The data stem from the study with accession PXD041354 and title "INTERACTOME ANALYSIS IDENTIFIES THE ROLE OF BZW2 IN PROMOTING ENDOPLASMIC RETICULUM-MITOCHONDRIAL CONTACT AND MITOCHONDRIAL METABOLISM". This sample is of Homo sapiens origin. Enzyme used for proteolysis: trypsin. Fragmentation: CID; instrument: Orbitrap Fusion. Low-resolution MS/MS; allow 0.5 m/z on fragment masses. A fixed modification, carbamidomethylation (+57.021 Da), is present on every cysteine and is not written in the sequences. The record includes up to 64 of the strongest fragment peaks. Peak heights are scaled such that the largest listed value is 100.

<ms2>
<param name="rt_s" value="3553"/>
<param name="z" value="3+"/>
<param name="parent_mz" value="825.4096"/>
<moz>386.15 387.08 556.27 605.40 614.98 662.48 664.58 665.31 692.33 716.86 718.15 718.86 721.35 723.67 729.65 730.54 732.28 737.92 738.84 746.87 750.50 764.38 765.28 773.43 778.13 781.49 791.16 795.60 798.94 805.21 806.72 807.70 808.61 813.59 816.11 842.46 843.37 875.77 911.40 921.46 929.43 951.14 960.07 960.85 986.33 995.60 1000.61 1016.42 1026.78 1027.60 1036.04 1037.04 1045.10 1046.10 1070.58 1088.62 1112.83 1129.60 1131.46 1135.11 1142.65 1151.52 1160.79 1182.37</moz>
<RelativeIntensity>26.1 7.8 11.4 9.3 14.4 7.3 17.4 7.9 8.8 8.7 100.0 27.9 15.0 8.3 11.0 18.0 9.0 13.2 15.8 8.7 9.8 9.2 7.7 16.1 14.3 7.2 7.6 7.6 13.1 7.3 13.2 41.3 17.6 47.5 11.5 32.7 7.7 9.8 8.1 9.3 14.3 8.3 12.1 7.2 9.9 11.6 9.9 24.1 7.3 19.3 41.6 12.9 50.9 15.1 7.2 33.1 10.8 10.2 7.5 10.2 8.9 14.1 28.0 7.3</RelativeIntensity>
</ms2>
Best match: YEHDDIVSTVSVLSSGTQAVSGSK[+8.0142]
ID confidence: good, 90%
Chemical formula: C98[13C]6H168N26[15N]2O41
Theoretical neutral mass: 2473.2064 Da
Precursor error: +0.2 ppm
Share of listed intensity explained: 36%
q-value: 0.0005
Protein: Methylosome protein WDR77 (WDR77, Q9BQA1)
Location: 122-145
Precursor neutral mass: 2473.207 Da
Marked peaks: 386.15 -> y4; 556.27 -> y6; 614.98 -> y13^2; 764.38 -> b14-H2O^2; 773.43 -> b14^2; 842.46 -> y9; 843.37 -> y9 iso1; 911.40 -> y10-H2O; 929.43 -> y10; 960.07 -> b18^2; 995.60 -> b19^2; 1016.42 -> y11; 1036.04 -> b20-H2O^2; 1045.10 -> b20^2; 1088.62 -> b21^2; 1129.60 -> y12; 1131.46 -> a10; 1151.52 -> b23-H2O^2; 1160.79 -> b23^2